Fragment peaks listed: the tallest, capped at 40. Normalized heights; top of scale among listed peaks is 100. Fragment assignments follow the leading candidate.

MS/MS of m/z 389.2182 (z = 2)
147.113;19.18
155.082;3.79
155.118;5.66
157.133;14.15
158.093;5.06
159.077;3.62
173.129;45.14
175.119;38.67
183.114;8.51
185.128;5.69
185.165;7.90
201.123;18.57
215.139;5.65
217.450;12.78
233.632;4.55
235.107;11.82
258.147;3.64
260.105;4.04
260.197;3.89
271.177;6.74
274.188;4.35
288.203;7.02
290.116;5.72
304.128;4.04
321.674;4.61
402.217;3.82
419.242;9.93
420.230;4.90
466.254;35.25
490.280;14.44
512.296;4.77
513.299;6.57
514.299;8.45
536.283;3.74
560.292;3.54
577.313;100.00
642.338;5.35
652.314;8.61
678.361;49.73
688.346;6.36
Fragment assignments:
175.119	y1 +R
288.203	y2 +L
419.242	y3 +M
490.280	y4 +A
577.313	y5 +S
678.361	y6 +T
201.123	b2 +VT
158.093	y1-NH3
271.177	y2-NH3
402.217	y3-NH3
183.114	b2-H2O
173.129	a2
159.077	internal SA
290.116	internal SAM
Top hit: VTSAMLR
Match probability: 0.99
PTMs: none
Molecular formula: C32H60N10O10S
Calculated monoisotopic mass: 776.4215 Da
Error: +0.5 ppm
Intensity explained: 61%
Bonds covered: 6 of 6
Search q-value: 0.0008
Measured neutral mass: 776.422 Da

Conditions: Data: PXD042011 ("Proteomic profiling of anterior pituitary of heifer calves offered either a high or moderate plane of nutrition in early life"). The sample was obtained from Bos taurus. Experimental condition: material: anterior pituitary; time: 21 weeks of age. Digestion protease: trypsin. Recorded with HCD fragmentation (instrument: Q Exactive HF).